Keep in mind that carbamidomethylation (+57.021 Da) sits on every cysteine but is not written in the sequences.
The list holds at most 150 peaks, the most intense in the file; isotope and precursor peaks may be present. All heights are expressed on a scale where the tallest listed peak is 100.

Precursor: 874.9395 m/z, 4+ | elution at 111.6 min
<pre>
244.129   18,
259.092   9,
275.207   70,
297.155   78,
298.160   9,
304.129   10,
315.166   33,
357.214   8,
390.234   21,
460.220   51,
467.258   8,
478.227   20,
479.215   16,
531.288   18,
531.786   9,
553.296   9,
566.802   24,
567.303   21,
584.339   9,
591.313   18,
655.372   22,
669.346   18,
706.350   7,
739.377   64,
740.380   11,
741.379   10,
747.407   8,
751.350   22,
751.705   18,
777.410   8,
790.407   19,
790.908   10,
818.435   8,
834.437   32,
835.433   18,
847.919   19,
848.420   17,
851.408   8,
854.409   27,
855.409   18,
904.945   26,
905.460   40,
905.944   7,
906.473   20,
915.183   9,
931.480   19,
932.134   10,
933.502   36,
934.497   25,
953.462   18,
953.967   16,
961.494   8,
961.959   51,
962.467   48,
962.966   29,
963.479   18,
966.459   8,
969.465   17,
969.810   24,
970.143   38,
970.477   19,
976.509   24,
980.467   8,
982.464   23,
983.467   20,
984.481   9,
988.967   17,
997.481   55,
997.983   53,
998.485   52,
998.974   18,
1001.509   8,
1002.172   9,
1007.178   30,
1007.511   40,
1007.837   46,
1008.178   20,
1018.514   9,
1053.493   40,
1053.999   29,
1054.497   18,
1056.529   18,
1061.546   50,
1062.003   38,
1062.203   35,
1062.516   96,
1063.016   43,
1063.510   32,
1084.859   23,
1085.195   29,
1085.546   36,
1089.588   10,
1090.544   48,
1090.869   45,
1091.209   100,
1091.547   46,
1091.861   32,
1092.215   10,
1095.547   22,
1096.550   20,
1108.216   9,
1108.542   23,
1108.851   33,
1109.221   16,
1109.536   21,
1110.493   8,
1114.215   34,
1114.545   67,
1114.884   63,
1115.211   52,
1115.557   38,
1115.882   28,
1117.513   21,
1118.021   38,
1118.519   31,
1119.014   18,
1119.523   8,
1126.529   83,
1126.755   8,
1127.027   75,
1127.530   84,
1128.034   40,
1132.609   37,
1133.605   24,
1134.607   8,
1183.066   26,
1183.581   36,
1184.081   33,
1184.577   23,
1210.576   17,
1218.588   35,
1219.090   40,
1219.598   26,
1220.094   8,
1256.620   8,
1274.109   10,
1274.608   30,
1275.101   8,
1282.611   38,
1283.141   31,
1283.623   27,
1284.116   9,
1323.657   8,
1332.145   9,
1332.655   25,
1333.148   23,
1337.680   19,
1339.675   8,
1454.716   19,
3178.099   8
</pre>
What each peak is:
* 275.207 = y2
* 390.234 = y3
* 553.296 = y4
* 739.377 = y5
* 854.409 = y6
* 982.464 = y7
* 1095.547 = y8
* 1337.680 = y10
* 669.346 = y10²⁺
* 790.407 = y12²⁺
* 847.919 = y13²⁺
* 904.945 = y14²⁺
* 961.959 = y15²⁺
* 997.481 = y16²⁺
* 1062.003 = y17²⁺
* 1126.529 = y18²⁺
* 751.350 = y18³⁺
* 1183.066 = y19²⁺
* 1218.588 = y20²⁺
* 1282.611 = y21²⁺
* 1332.145 = y22²⁺
* 969.465 = y24³⁺
* 1007.178 = y25³⁺
* 1090.544 = y27³⁺
* 1114.215 = y28³⁺
* 315.166 = b3
* 478.227 = b4
* 591.313 = b5
* 706.350 = b6
* 834.437 = b7
* 933.502 = b8
* 467.258 = b8²⁺
* 1061.546 = b9
* 531.288 = b9²⁺
* 1132.609 = b10
* 566.802 = b10²⁺
* 953.462 = y15-NH3²⁺
* 988.967 = y16-NH3²⁺
* 1053.493 = y17-NH3²⁺
* 1117.513 = y18-H2O²⁺
* 1118.021 = y18-NH3²⁺
* 1274.109 = y21-NH3²⁺
* 297.155 = b3-H2O
* 460.220 = b4-H2O
* 244.129 = internal-DK
* 259.092 = internal-EE
* 357.214 = internal-LDK
* 479.215 = internal-SYLD
* 298.160 = b3-H2O+i
* 531.786 = b9²⁺+i
* 567.303 = b10²⁺+i
* 740.380 = y5+i
* 741.379 = y5+2i
* 790.908 = y12²⁺+i
* 835.433 = b7+i
* 848.420 = y13²⁺+i
* 855.409 = y6+i
* 934.497 = b8+i
* 953.967 = y15-NH3²⁺+i
* 962.467 = y15²⁺+i
* 962.966 = y15²⁺+2i
* 983.467 = y7+i
* 997.983 = y16²⁺+i
* 998.485 = y16²⁺+2i
* 1007.511 = y25³⁺+i
* 1007.837 = y25³⁺+2i
* 1008.178 = y25³⁺+3i
* 1053.999 = y17-NH3²⁺+i
* 1054.497 = y17-NH3²⁺+2i
* 1096.550 = y8+i
* 1114.545 = y28³⁺+i
* 1114.884 = y28³⁺+2i
* 1115.211 = y28³⁺+3i
* 1118.519 = y18-NH3²⁺+i
* 1119.014 = y18-NH3²⁺+2i
* 1119.523 = y18-NH3²⁺+3i
* 1127.027 = y18²⁺+i
* 1127.530 = y18²⁺+2i
* 1128.034 = y18²⁺+3i
* 1133.605 = b10+i
* 1134.607 = b10+2i
* 1219.090 = y20²⁺+i
* 1219.598 = y20²⁺+2i
* 1220.094 = y20²⁺+3i
* 1274.608 = y21-NH3²⁺+i
* 1275.101 = y21-NH3²⁺+2i
* 1332.655 = y22²⁺+i
* 1333.148 = y22²⁺+2i
Leading candidate: (carb)-LASYLDKVQALEEANNDLENKIQDWYDKK 99%
PTMs: carbamylation on the N-terminus | Matched intensity: 66% | Bond coverage: 25 of 28 | Protein match: Keratin, type I cytoskeletal 9 (KRT9, P35527) | Protein positions: 164-192 | Observed mass: 3495.729 Da | Stretches of unproven order: L18-E19, N20-K21

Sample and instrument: Sample origin: Homo sapiens. The protease here was trypsin. The technique used to fragment the peptides was HCD.